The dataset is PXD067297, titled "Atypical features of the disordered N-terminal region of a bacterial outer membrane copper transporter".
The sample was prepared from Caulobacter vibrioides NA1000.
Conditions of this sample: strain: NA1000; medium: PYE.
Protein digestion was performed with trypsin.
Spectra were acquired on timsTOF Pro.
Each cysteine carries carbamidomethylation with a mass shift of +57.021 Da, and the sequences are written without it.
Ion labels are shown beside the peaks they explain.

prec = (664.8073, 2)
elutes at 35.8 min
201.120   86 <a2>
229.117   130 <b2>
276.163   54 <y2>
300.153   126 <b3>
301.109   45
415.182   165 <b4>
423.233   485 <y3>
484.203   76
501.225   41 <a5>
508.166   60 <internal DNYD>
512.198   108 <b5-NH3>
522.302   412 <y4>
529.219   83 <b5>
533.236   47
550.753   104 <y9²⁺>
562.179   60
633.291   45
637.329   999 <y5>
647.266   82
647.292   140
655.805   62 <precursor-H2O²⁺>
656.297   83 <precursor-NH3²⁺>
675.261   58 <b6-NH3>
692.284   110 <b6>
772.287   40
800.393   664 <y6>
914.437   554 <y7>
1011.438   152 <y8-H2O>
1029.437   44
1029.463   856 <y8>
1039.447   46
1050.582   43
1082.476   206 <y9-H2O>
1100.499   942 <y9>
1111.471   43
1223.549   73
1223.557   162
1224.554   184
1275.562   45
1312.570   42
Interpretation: DLADNYDVFTR
Estimated confidence: near certain, 99%
Other possibilities: nothing close
PTMs: none
Formula: C58H85N15O21
Matched intensity: 84%
Bond coverage: 8 of 10
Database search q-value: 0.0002
From protein: Alkyl hydroperoxide reductase C (CCNA_03012, A0A0H3CDP2)
Peptide ends: one end was not made by the enzyme